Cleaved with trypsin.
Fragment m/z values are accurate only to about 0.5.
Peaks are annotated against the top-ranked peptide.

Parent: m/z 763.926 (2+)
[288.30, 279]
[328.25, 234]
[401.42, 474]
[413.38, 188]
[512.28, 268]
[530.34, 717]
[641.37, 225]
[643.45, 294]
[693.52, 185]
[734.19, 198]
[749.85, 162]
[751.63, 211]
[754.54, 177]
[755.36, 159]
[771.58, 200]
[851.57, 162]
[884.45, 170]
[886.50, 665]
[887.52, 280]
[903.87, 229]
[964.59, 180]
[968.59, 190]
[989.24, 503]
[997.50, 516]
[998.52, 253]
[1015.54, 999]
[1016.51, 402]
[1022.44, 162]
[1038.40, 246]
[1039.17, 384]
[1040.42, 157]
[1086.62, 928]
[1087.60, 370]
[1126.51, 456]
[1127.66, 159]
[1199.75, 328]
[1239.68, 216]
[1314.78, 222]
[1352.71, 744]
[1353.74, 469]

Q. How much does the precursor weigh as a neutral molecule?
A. From (m/z − 1.00728) × 2 we get 1525.837 Da.

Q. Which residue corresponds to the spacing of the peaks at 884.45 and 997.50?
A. A difference of 113.05 is observed; it matches leucine or isoleucine (L/I), residue mass 113.08.

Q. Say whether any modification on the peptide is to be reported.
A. No, there is none to report.

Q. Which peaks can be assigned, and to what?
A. 288.30: y2 | 401.42: y3 | 530.34: y4 | 643.45: y5 | 771.58: y6 | 886.50: y7 | 1015.54: y8 | 1086.62: y9 | 1199.75: y10 | 1314.78: y11 | 328.25: b3 | 512.28: b5 | 641.37: b6 | 884.45: b8 | 997.50: b9 | 1126.51: b10 | 1239.68: b11 | 1352.71: b12 | 413.38: a4 | 887.52: y7 M+1 | 1016.51: y8 M+1 | 1087.60: y9 M+1 | 1127.66: b10 M+1 | 1353.74: b12 M+1

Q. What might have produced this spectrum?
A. VLDLAEDQLELIR
Match confidence: 99%
Other contenders: none in contention

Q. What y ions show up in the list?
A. y2, y3, y4, y5, y6, y7, y8, y9, y10 and y11.

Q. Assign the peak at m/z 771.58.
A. The ion at m/z 771.58 is y6, corresponding to the last 6 residues (QLELIR), charge 1+.

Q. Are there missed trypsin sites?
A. No missed sites.